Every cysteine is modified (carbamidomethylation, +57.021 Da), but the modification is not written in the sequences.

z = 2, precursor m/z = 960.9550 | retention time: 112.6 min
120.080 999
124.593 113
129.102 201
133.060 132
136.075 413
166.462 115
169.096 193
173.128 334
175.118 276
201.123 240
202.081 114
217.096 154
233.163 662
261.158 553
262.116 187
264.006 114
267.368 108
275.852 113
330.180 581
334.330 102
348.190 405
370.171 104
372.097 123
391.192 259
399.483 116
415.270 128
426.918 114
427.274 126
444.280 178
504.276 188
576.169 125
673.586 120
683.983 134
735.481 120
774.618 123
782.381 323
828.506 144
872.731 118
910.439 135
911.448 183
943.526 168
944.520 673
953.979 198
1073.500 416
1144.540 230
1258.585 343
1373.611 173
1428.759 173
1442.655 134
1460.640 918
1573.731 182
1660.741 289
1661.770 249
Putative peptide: IFSISDNAYQFMLTDR (confidence 99%)
Modifications: none | Molecular formula: C86H129N21O27S | Calculated monoisotopic mass: 1919.9087 Da | Share of listed intensity explained: 60% | Bonds covered: 12 of 15 | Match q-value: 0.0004 | Measured neutral mass: 1919.895 Da | Cleavage: one end was not made by the enzyme | Order not shown by the fragments: I1-F2, F11-M12, T14-D15
Annotation:
120.08 → imm. F
136.08 → imm. Y
173.13 → internal SI-28
175.12 → y1
201.12 → internal SI
233.16 → a2
261.16 → b2
330.18 → b3-18
348.19 → b3
391.19 → y3
504.28 → y4
782.38 → y6
910.44 → y7
1073.50 → y8
1144.54 → y9
1258.59 → y10
1373.61 → y11
1460.64 → y12
1573.73 → y13
1660.74 → y14

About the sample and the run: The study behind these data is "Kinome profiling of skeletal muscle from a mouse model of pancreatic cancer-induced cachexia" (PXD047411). Sample organism: Mus musculus. Conditions of this sample: strain: C57BL/6J; material: quadriceps muscle; extract: multiplexed kinase inhibitor bead enrichment. Proteolysis: trypsin. Instrument and fragmentation method: Q Exactive HF, HCD.